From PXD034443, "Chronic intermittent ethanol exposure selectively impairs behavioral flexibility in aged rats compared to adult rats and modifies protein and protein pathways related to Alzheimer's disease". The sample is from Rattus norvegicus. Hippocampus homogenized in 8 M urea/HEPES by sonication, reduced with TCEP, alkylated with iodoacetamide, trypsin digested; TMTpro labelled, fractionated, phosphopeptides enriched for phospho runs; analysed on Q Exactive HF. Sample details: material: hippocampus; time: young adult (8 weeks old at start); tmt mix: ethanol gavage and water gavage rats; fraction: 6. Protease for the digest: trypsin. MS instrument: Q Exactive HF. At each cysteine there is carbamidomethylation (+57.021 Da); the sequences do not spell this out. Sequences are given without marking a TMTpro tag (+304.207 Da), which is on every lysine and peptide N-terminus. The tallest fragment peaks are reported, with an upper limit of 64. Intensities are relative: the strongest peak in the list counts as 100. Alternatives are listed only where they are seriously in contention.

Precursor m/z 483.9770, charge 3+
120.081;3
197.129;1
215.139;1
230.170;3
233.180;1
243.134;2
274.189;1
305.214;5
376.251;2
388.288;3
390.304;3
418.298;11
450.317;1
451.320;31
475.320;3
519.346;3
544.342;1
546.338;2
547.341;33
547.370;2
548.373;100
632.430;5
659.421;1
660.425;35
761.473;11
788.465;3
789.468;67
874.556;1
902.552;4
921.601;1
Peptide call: LELELPK [99%]
Elemental formula: C55[13C]14H118N10[15N]4O18
Monoisotopic mass: 1448.9100 Da
Precursor mass error: -0.5 ppm
Precursor neutral mass: 1448.909 Da
Order taken from the database: none
Fragment ions:
215.139  int(EL-CO)
243.134  int(EL)
305.214  tag ion
390.304  a1
418.298  b1
451.320  y1
519.346  a2
547.341  b2
548.373  y2
632.430  a3
660.425  b3
761.473  a4
789.468  b4
874.556  a5
902.552  b5